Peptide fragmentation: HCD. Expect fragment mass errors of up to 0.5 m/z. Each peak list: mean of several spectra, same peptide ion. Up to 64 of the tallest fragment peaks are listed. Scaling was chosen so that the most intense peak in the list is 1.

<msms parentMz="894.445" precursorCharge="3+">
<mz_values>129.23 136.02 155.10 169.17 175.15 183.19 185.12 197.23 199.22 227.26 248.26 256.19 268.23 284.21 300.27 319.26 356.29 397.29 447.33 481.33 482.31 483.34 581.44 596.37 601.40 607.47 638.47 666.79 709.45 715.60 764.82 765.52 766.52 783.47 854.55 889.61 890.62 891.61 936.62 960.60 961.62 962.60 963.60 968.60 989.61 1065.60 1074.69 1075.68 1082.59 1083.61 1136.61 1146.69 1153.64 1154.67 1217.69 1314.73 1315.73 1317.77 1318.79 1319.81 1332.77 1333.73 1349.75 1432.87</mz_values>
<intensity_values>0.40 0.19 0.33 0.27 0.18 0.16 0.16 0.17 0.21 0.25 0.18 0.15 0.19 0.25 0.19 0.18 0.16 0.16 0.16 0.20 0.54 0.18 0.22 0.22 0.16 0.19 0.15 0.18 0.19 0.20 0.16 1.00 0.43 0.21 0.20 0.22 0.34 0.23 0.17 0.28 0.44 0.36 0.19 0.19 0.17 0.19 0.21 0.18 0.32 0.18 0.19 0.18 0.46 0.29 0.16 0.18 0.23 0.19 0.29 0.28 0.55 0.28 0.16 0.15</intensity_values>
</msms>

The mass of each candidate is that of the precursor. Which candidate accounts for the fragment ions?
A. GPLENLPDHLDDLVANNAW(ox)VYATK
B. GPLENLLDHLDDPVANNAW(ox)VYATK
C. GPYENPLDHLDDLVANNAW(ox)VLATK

Select B (GPLENLLDHLDDPVANNAW(ox)VYATK). In terms of matched b and y ions, the counts are 16 for A, 19 for B and 10 for C.

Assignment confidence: high, 99%
Fragment annotation:
  129.23 y1-H2O
  136.02 Y immonium
  155.10 b2
  248.26 y2
  268.23 b3
  319.26 y3
  397.29 b4
  482.31 y4
  581.44 y5
  596.37 a6
  607.47 b6-NH3
  709.45 a7
  715.60 b13++
  764.82 b14++
  783.47 y6
  854.55 y7
  968.60 y8
  989.61 b9
  1065.60 y9-NH3
  1074.69 a10
  1082.59 y9
  1083.61 y9 13C
  1136.61 y10-NH3
  1153.64 y10
  1154.67 y10 13C
  1217.69 b11 or b22++
  1314.73 b12-H2O
  1332.77 b12
  1333.73 b12 13C
  1349.75 y12